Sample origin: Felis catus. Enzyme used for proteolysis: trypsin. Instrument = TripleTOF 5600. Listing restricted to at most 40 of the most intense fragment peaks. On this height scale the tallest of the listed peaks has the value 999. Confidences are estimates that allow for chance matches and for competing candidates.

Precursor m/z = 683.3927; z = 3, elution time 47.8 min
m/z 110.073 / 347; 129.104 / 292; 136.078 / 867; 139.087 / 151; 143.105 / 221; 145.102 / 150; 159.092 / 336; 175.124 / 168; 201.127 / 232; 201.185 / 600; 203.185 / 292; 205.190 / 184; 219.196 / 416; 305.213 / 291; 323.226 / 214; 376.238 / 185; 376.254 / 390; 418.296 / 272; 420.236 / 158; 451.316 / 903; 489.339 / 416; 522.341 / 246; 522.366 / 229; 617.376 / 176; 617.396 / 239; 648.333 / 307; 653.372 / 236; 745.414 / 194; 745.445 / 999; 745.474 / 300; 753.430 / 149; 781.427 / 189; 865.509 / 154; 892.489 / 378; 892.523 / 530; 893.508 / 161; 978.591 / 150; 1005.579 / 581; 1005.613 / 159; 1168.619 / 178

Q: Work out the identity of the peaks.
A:
451.316 y1
522.366 y2
376.254 b1
489.339 b2
617.396 b3
745.445 b4
892.523 b5
1005.613 b6
136.078 imm Y
305.213 cleaved tag

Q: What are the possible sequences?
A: [+304.2054]-ALQQFLYVQMAK[+304.2054] (0.99)

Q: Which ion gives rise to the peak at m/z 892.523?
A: The ion observed at m/z 892.523 is b5. It represents the first 5 residues (ALQQF), charge 1+.